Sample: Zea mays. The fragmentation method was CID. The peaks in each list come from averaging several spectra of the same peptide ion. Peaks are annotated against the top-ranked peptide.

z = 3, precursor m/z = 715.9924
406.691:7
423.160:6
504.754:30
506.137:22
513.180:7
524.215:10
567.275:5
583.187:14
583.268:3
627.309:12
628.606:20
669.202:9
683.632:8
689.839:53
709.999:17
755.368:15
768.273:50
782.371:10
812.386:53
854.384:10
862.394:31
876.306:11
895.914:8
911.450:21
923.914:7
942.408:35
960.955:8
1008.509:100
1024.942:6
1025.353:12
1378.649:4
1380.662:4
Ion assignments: {"y5": 627.309, "y6": 755.368, "y7": 812.386, "y7^2": 406.691, "y8": 911.450, "y9": 1008.509, "y9^2": 504.754, "y12": 1378.649, "y12^2": 689.839, "y14^2": 782.371, "y15^2": 862.394, "y16^2": 942.408, "y16^3": 628.606, "b3": 423.160, "b4": 583.187, "b6": 768.273, "b8": 1025.353, "C[Carbamidomethyl]C[Carbamidomethyl]GQ internal": 506.137}
Best candidate: VYC[Carbamidomethyl]C[Carbamidomethyl]GQPC[Carbamidomethyl]LPVGQSDIHR, 0.99
Calculated monoisotopic mass: 2144.9554 Da; Order not shown by the fragments: V1-Y2, G5-Q6, P7-C8, S14-R18